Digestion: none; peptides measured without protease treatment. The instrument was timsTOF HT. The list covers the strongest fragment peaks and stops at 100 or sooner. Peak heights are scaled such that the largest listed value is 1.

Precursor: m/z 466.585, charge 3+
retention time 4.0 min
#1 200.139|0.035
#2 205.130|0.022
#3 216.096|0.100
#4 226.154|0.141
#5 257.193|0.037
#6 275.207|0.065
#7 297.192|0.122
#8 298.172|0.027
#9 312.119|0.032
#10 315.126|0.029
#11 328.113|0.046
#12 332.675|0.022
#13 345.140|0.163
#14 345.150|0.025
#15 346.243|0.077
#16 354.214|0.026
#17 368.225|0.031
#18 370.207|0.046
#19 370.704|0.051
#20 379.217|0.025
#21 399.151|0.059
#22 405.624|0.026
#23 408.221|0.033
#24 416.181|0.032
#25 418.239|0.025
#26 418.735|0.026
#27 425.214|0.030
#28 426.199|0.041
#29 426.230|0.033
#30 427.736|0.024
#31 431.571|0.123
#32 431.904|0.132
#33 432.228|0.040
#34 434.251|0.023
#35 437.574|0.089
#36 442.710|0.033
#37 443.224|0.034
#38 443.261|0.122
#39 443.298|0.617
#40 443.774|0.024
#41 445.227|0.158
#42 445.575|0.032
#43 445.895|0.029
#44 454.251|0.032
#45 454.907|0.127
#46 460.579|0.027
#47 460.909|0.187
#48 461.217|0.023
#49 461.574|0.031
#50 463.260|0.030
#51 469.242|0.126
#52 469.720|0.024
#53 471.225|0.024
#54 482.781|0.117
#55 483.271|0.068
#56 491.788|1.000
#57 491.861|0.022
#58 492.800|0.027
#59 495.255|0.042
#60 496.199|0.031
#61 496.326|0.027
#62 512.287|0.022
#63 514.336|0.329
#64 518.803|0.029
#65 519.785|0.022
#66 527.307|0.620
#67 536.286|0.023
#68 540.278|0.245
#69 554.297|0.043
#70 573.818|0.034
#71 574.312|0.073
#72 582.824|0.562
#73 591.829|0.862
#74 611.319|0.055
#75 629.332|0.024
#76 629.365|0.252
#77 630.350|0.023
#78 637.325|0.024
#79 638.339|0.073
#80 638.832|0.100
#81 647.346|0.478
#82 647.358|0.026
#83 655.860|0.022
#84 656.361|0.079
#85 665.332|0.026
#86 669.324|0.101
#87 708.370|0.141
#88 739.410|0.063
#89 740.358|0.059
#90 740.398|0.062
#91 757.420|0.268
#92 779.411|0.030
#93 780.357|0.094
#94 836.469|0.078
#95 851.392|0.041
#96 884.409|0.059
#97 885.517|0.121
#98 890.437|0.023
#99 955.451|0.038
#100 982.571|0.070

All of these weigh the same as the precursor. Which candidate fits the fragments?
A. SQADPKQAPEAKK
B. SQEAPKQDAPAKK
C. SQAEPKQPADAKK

Option B: SQEAPKQDAPAKK. Matched fragment ions of the b and y series: 5 for A, 20 for B and 14 for C.

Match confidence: 99%
Identified fragments: 200.14: int AK | 216.10: b2 | 226.15: int PK | 275.21: y2 | 297.19: int APK | 328.11: b3-NH3 | 345.14: b3 | 346.24: y3 | 354.21: int PKQ | 370.21: y7-H2O 2+ | 370.70: y7-NH3 2+ | 379.22: y7 2+ | 399.15: b4-NH3 | 416.18: b4 | 426.20: int QEAP | 434.25: y8-H2O 2+ | 437.57: y12 3+ | 442.71: b8 2+ | 443.22: int KQDA | 443.26: y8 2+ | 443.30: y4 | 460.58: p-H2O 3+ | 460.91: p-NH3 3+ | 469.24: int PKQD | 469.72: b9-NH3 2+ | 482.78: y9-H2O 2+ | 483.27: y9-NH3 2+ | 491.79: y9 2+ | 496.20: b5-NH3 | 514.34: y5 | 527.31: y10 2+ | 540.28: int PKQDA | 582.82: y11-H2O 2+ | 591.83: y11 2+ | 629.37: y6 | 647.35: y12-NH3 2+ | 655.86: y12 2+ | 739.41: y7-H2O | 740.40: y7-NH3 | 757.42: y7 | 884.41: b8 | 885.52: y8 | 955.45: b9 | 982.57: y9